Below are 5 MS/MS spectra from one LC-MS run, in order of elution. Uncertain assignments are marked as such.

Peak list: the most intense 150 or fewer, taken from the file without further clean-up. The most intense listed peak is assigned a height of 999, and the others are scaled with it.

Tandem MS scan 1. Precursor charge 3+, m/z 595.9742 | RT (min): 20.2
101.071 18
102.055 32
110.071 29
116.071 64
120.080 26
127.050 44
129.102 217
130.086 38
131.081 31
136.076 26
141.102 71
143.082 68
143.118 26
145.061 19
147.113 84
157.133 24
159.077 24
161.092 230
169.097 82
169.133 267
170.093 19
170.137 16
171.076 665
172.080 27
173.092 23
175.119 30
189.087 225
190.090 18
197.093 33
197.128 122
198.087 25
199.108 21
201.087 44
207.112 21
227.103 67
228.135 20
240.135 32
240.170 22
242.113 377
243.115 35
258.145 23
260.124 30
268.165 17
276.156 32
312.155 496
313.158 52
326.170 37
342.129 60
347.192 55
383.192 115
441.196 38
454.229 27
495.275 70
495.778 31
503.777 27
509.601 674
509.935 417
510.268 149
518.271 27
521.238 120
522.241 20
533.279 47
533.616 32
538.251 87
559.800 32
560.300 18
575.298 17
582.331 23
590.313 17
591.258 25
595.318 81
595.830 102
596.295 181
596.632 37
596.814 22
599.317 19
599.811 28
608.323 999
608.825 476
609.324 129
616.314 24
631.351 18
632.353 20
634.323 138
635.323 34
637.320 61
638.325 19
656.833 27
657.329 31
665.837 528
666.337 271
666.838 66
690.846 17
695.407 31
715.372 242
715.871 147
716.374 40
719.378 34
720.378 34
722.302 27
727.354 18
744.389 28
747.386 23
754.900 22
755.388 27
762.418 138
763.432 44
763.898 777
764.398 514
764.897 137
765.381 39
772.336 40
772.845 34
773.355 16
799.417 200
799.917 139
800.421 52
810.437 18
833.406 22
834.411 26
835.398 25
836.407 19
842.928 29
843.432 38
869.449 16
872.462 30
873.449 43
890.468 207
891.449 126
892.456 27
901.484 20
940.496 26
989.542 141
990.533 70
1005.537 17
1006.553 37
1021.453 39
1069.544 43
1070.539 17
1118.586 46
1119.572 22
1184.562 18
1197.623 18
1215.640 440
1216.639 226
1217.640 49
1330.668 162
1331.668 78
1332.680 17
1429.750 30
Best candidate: TSAPVDPEVQKLC(+71.04)AEK (confidence 75%)
Matched peaks:
m/z 101.071: imm. Q
m/z 102.055: imm. E
m/z 129.102: y1-H2O
m/z 130.086: y1-NH3
m/z 131.081: int. SA-CO
m/z 141.102: int. AP-CO
m/z 147.113: y1
m/z 159.077: int. SA
m/z 161.092: a2
m/z 169.097: int. AP
m/z 169.133: int. PV-CO
m/z 170.137: int. PV-CO 13C
m/z 171.076: b2-H2O
m/z 172.080: b2-H2O 13C
m/z 173.092: int. AE-CO
m/z 189.087: b2
m/z 190.090: b2 13C
m/z 197.128: int. PV
m/z 199.108: int. PE-CO
m/z 201.087: int. AE
m/z 227.103: int. PE
m/z 228.135: int. VQ
m/z 242.113: b3-H2O
m/z 243.115: b3-H2O 13C
m/z 258.145: y2-H2O
m/z 260.124: b3
m/z 268.165: int. APV
m/z 276.156: y2
m/z 312.155: int. PVD
m/z 313.158: int. PVD 13C
m/z 326.170: int. PEV
m/z 342.129: int. DPE
m/z 347.192: y3
m/z 383.192: int. APVD
m/z 441.196: int. VDPE
m/z 454.229: int. PEVQ
m/z 495.275: y8++
m/z 495.778: y8++ 13C
m/z 509.601: y13+++
m/z 509.935: y13+++ 13C
m/z 510.268: y13+++ 13C2
m/z 521.238: y4
m/z 522.241: y4 13C
m/z 533.279: y14+++
m/z 533.616: y14+++ 13C
m/z 538.251: int. PVDPE
m/z 559.800: y9++
m/z 560.300: y9++ 13C
m/z 599.317: y10-H2O++
m/z 599.811: y10-NH3++
m/z 608.323: y10++
m/z 608.825: y10++ 13C
m/z 609.324: y10++ 13C2
m/z 616.314: y5-H2O
m/z 634.323: y5
m/z 635.323: y5 13C
m/z 637.320: int. PVDPEV
m/z 638.325: int. PVDPEV 13C
m/z 656.833: y11-H2O++
m/z 657.329: y11-NH3++
m/z 665.837: y11++
m/z 666.337: y11++ 13C
m/z 666.838: y11++ 13C2
m/z 695.407: int. PEVQKL
m/z 715.372: y12++
m/z 715.871: y12++ 13C
m/z 716.374: y12++ 13C2
m/z 754.900: y13-H2O++
m/z 755.388: y13-NH3++
m/z 762.418: y6
m/z 763.898: y13++
m/z 764.398: y13++ 13C
m/z 764.897: y13++ 13C2
m/z 799.417: y14++
m/z 799.917: y14++ 13C
m/z 800.421: y14++ 13C2
m/z 834.411: y15-NH3++
m/z 842.928: y15++
m/z 843.432: y15++ 13C
m/z 872.462: y7-H2O
m/z 873.449: y7-NH3
m/z 890.468: y7
m/z 989.542: y8
m/z 1118.586: y9
m/z 1197.623: y10-H2O
m/z 1215.640: y10
m/z 1216.639: y10 13C
m/z 1217.640: y10 13C2
m/z 1330.668: y11
m/z 1331.668: y11 13C
m/z 1332.680: y11 13C2

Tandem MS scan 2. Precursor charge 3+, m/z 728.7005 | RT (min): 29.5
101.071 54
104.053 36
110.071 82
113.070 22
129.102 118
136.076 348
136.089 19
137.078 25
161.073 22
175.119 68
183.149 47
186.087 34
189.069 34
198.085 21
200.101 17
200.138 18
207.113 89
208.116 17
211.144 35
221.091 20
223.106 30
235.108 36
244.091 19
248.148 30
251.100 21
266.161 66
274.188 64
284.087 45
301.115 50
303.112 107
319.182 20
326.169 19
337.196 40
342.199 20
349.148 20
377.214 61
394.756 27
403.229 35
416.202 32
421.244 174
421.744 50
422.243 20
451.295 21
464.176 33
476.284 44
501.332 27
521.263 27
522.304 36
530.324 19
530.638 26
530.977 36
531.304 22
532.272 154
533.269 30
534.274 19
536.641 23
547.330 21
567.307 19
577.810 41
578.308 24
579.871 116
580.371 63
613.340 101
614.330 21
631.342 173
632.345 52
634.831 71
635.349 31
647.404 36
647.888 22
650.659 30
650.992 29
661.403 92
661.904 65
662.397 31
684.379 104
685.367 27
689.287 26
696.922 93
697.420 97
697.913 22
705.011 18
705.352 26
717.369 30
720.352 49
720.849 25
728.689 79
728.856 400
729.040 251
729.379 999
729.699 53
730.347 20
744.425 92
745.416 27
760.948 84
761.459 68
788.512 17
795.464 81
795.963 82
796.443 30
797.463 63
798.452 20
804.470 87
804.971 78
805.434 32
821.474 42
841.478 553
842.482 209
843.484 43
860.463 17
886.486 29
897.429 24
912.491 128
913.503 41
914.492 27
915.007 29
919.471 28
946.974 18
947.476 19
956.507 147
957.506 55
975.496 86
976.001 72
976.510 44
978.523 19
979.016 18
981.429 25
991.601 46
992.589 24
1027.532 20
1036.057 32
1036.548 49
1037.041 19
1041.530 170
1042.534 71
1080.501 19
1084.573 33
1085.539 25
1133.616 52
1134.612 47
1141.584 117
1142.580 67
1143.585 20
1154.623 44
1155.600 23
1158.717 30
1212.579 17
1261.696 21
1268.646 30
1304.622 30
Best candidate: AYGC(+71.04)DDKVKPSQWLAIYR (confidence 35%)
Matched peaks:
m/z 101.071: imm. Q
m/z 136.076: imm. Y
m/z 137.078: imm. Y 13C
m/z 175.119: y1
m/z 207.113: a2
m/z 208.116: a2 13C
m/z 235.108: b2
m/z 522.304: y4
m/z 567.307: y9++
m/z 821.474: y6
m/z 946.974: y15++
m/z 947.476: y15++ 13C
m/z 975.496: y16++
m/z 976.001: y16++ 13C
m/z 976.510: y16++ 13C2
m/z 1036.548: y8
m/z 1133.616: y9
m/z 1134.612: y9 13C
m/z 1261.696: y10

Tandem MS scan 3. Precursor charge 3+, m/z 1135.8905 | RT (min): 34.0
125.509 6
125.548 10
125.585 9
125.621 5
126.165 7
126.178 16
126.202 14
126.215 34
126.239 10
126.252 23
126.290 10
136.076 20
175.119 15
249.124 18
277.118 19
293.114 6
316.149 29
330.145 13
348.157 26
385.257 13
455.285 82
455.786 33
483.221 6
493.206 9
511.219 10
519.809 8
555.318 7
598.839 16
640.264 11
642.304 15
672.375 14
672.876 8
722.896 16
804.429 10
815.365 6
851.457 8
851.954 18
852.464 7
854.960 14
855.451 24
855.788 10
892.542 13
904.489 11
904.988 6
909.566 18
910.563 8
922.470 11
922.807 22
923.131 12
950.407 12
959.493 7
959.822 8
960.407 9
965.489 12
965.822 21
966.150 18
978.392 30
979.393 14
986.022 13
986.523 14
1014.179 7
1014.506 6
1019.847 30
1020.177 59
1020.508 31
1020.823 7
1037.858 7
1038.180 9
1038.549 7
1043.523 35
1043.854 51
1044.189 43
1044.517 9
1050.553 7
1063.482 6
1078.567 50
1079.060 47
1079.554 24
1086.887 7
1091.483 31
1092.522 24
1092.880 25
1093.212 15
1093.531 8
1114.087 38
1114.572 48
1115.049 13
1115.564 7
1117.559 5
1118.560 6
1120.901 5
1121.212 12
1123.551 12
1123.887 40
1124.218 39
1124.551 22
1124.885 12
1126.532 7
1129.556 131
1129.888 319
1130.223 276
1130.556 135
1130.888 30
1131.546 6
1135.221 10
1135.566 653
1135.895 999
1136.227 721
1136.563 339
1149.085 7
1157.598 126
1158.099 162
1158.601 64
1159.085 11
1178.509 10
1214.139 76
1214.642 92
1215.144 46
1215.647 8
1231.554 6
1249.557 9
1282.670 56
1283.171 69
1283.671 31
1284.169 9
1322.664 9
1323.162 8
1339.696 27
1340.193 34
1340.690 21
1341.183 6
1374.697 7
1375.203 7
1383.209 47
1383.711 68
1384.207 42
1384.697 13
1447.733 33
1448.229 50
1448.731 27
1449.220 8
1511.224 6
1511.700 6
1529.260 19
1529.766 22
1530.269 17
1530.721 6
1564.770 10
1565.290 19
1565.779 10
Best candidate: EFAYESNHLSAGQYVTYTFSAEPSAIRPIR with an M+1 precursor (confidence 99%)
Matched peaks:
m/z 136.076: imm. Y
m/z 175.119: y1
m/z 249.124: a2
m/z 277.118: b2
m/z 293.114: int. YE
m/z 330.145: b3-H2O
m/z 348.157: b3
m/z 385.257: y3
m/z 455.285: y8++
m/z 455.786: y8++ 13C
m/z 493.206: b4-H2O
m/z 511.219: b4
m/z 519.809: y9++
m/z 555.318: y10++
m/z 598.839: y11++
m/z 640.264: b5
m/z 672.375: y12++
m/z 672.876: y12++ 13C
m/z 722.896: y13++
m/z 804.429: y14++
m/z 854.960: y15++
m/z 892.542: y8-NH3
m/z 904.489: y16++
m/z 904.988: y16++ 13C
m/z 909.566: y8
m/z 910.563: y8 13C
m/z 950.407: a8
m/z 978.392: b8
m/z 979.393: b8 13C
m/z 986.022: y17++
m/z 986.523: y17++ 13C
m/z 1019.847: y27+++
m/z 1020.177: y27+++ 13C
m/z 1020.508: y27+++ 13C2
m/z 1043.523: y28+++
m/z 1043.854: y28+++ 13C
m/z 1044.189: y28+++ 13C2
m/z 1044.517: y28+++ 13C3
m/z 1063.482: a9
m/z 1078.567: y19++
m/z 1079.060: y19++ 13C
m/z 1079.554: y19++ 13C2
m/z 1091.483: b9
m/z 1114.087: y20++
m/z 1129.556: prec-H2O+++
m/z 1129.888: prec-NH3+++
m/z 1130.223: prec-NH3+++ 13C
m/z 1130.556: prec-NH3+++ 13C2
m/z 1130.888: prec-NH3+++ 13C3
m/z 1135.566: prec+++
m/z 1135.895: prec+++ 13C
m/z 1136.227: prec+++ 13C2
m/z 1136.563: prec+++ 13C3
m/z 1149.085: y21-NH3++
m/z 1157.598: y21++
m/z 1158.099: y21++ 13C
m/z 1158.601: y21++ 13C2
m/z 1178.509: b10
m/z 1214.139: y22++
m/z 1214.642: y22++ 13C
m/z 1215.144: y22++ 13C2
m/z 1215.647: y22++ 13C3
m/z 1231.554: b11-H2O
m/z 1249.557: b11
m/z 1282.670: y23++
m/z 1283.171: y23++ 13C
m/z 1283.671: y23++ 13C2
m/z 1284.169: y23++ 13C3
m/z 1339.696: y24++
m/z 1340.193: y24++ 13C
m/z 1340.690: y24++ 13C2
m/z 1341.183: y24++ 13C3
m/z 1374.697: y25-NH3++
m/z 1375.203: y25-NH3++ 13C
m/z 1383.209: y25++
m/z 1383.711: y25++ 13C
m/z 1384.207: y25++ 13C2
m/z 1384.697: y25++ 13C3
m/z 1447.733: y26++
m/z 1448.229: y26++ 13C
m/z 1448.731: y26++ 13C2
m/z 1529.260: y27++
m/z 1529.766: y27++ 13C
m/z 1530.269: y27++ 13C2
m/z 1564.770: y28++

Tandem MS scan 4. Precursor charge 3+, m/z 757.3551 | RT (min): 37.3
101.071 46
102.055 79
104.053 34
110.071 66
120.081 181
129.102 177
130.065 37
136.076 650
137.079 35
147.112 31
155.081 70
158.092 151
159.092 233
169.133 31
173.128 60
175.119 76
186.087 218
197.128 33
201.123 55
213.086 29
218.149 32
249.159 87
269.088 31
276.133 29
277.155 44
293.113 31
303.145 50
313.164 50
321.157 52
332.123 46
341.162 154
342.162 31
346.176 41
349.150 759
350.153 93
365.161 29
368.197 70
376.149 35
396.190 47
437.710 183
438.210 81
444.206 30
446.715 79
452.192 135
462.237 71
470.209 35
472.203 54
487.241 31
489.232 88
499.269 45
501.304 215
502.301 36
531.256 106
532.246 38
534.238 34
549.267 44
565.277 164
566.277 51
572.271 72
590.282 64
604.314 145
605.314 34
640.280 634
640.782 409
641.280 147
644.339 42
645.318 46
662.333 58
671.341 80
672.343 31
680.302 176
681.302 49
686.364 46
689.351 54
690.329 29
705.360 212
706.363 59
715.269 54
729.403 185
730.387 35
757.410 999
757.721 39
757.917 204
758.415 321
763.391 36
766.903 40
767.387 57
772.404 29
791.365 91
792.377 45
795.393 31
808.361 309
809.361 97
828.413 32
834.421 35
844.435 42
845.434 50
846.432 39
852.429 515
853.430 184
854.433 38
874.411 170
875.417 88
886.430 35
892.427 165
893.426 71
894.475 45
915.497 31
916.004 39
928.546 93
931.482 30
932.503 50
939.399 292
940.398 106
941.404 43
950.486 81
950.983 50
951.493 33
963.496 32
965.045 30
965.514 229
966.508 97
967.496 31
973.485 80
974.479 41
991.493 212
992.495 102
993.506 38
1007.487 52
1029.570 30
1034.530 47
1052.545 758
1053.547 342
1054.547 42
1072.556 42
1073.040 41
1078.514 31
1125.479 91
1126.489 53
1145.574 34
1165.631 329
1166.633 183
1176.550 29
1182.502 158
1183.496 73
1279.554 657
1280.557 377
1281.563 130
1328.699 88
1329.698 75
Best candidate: C(+71.04)KPVYETVPGWMQDISSCR (confidence 75%)
Matched peaks:
m/z 101.071: imm. Q
m/z 102.055: imm. E
m/z 104.053: imm. M
m/z 136.076: imm. Y
m/z 137.079: imm. Y 13C
m/z 155.081: int. PG
m/z 158.092: y1-NH3
m/z 159.092: imm. W
m/z 169.133: int. PV-CO
m/z 173.128: int. TV-CO
m/z 175.119: y1
m/z 197.128: int. PV
m/z 201.123: int. TV
m/z 293.113: int. YE
m/z 303.145: b2
m/z 341.162: int. PGW
m/z 342.162: int. PGW 13C
m/z 365.161: y3
m/z 396.190: b6++
m/z 437.710: b7-H2O++
m/z 438.210: b7-H2O++ 13C
m/z 444.206: int. QDIS
m/z 446.715: b7++
m/z 452.192: y4
m/z 470.209: y8++
m/z 472.203: int. PGWM
m/z 487.241: b8-H2O++
m/z 489.232: int. PVYE
m/z 499.269: b4
m/z 565.277: y5
m/z 566.277: y5 13C
m/z 590.282: int. PVYET
m/z 640.280: y11++
m/z 640.782: y11++ 13C
m/z 641.280: y11++ 13C2
m/z 662.333: b5
m/z 680.302: y6
m/z 681.302: y6 13C
m/z 689.351: int. PVYETV
m/z 808.361: y7
m/z 809.361: y7 13C
m/z 874.411: b7-H2O
m/z 875.417: b7-H2O 13C
m/z 892.427: b7
m/z 893.426: b7 13C
m/z 939.399: y8
m/z 940.398: y8 13C
m/z 941.404: y8 13C2
m/z 963.496: a8
m/z 973.485: b8-H2O
m/z 974.479: b8-H2O 13C
m/z 991.493: b8
m/z 992.495: b8 13C
m/z 993.506: b8 13C2
m/z 1125.479: y9
m/z 1126.489: y9 13C
m/z 1145.574: b10
m/z 1182.502: y10
m/z 1183.496: y10 13C
m/z 1279.554: y11
m/z 1280.557: y11 13C
m/z 1281.563: y11 13C2

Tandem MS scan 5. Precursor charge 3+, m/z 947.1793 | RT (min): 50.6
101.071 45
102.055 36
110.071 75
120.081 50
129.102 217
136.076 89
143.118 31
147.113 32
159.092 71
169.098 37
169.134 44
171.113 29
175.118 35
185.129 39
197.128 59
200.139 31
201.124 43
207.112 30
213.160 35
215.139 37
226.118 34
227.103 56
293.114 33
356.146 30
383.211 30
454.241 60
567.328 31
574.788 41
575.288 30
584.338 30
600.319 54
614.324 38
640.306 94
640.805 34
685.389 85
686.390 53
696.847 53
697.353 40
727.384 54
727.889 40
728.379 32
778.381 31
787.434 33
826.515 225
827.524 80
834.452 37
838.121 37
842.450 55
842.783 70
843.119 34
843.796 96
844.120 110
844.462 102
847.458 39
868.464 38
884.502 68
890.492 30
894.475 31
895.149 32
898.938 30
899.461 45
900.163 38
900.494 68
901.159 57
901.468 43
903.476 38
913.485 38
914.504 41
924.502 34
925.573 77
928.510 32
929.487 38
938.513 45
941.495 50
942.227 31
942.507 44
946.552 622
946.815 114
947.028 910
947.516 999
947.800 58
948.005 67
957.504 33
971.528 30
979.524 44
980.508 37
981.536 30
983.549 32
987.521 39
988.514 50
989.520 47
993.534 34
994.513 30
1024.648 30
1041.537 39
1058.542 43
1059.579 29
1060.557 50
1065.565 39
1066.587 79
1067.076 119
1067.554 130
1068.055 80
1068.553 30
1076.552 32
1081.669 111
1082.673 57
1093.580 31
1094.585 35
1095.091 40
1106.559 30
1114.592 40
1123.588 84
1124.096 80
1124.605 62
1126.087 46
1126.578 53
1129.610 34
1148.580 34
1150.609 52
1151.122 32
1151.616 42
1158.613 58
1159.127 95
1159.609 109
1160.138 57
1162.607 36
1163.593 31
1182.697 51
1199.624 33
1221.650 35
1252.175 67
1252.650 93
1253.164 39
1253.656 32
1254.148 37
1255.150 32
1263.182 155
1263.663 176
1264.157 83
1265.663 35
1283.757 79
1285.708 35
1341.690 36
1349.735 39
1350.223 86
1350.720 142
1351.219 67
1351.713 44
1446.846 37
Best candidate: HGWKINPEWMIYTTGVVPALSAVIR with an M+1 precursor (confidence 90%)
Matched peaks:
m/z 102.055: imm. E
m/z 110.071: imm. H
m/z 136.076: imm. Y
m/z 159.092: imm. W
m/z 175.118: y1
m/z 574.788: b9++
m/z 575.288: b9++ 13C
m/z 640.306: b10++
m/z 640.805: b10++ 13C
m/z 696.847: b11++
m/z 697.353: b11++ 13C
m/z 778.381: b12++
m/z 826.515: y8
m/z 827.524: y8 13C
m/z 898.938: b15-H2O++
m/z 901.159: y24+++
m/z 925.573: y9
m/z 1024.648: y10
m/z 1081.669: y11
m/z 1082.673: y11 13C
m/z 1148.580: b9
m/z 1182.697: y12
m/z 1283.757: y13
m/z 1446.846: y14

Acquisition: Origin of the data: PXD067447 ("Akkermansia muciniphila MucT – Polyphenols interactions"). Organism: Akkermansia muciniphila ATCC BAA-835. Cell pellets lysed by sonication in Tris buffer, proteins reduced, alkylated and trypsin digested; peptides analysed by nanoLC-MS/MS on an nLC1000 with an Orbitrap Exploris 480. Sample details: strain: MucT (ATCC BAA-835); material: cells; medium: basal medium; treatment: vehicle control; time: 12 h. Proteins were proteolysed with trypsin. MS instrument: Orbitrap Exploris 480 | fragmentation: HCD.